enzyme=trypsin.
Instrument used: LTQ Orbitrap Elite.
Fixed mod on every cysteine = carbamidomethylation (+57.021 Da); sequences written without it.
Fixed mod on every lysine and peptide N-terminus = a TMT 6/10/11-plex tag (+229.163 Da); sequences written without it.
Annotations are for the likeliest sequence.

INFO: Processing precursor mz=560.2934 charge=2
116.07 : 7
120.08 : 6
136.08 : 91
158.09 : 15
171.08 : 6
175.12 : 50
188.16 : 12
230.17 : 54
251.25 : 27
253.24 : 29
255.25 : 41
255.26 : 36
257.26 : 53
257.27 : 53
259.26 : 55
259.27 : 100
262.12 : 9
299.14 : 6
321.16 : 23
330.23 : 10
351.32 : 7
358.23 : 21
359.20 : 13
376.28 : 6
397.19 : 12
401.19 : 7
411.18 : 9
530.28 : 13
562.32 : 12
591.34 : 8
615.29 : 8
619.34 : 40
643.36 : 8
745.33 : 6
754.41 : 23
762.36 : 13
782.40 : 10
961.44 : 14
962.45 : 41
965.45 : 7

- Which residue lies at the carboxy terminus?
  R, that is, arginine.

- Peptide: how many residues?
  Number of residues: 7.

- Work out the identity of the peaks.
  {"y1 +R": 175.12, "y5": 615.29, "y6 +F": 762.36, "b1 +Q": 358.23, "b3 +FG": 562.32, "b4 +G": 619.34, "b5 +Y": 782.40, "y1-NH3": 158.09, "y2-NH3": 321.16, "y6-NH3": 745.33, "a1": 330.23, "a4": 591.34, "a5": 754.41, "int FGG": 262.12, "F immonium": 120.08, "Y immonium": 136.08, "intact tag": 230.17}

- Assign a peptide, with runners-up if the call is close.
  QFGGYYR (near certain)

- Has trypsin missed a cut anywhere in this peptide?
  Zero.

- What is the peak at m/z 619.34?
  You are looking at b4 at m/z 619.34, which corresponds to the first 4 residues (QFGG), charge 1+.